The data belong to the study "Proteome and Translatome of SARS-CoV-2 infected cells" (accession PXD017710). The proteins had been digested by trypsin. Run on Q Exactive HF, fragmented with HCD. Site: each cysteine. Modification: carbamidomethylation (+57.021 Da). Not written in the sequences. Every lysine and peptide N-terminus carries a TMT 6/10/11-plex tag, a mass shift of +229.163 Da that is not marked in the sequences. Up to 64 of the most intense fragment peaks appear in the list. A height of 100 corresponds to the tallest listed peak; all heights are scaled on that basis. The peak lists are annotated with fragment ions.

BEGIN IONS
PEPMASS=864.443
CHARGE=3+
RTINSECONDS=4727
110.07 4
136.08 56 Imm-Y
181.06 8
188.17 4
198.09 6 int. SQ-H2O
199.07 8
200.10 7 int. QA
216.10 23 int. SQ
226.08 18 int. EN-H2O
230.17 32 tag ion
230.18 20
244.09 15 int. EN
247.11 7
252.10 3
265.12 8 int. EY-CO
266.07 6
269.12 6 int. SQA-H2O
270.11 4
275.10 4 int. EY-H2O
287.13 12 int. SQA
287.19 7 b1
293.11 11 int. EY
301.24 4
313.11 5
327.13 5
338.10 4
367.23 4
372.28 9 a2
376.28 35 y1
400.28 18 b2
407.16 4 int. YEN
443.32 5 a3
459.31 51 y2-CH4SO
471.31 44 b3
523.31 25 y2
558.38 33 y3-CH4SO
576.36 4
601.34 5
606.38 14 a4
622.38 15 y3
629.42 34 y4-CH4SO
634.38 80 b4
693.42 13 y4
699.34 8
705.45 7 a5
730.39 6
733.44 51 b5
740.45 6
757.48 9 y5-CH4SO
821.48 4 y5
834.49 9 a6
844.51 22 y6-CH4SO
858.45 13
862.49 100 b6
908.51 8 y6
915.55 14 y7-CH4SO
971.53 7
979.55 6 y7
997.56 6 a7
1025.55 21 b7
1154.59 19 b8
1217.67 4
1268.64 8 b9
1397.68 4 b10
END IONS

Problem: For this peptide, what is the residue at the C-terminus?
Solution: K = lysine.

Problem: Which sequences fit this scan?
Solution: GLAYVEYENESQASQAVM(+15.99)K
Chance of being right: 0.99

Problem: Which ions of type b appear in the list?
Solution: b1, b2, b3, b4, b5, b6, b7, b8, b9 and b10.

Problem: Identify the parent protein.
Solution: Spliceosome associated factor 3, U4/U6 recycling protein (SART3, Q15020), residues 842 to 860.

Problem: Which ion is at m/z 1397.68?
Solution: The peak at m/z 1397.68 comes from b10, that is, the first 10 residues (GLAYVEYENE), charge 1+.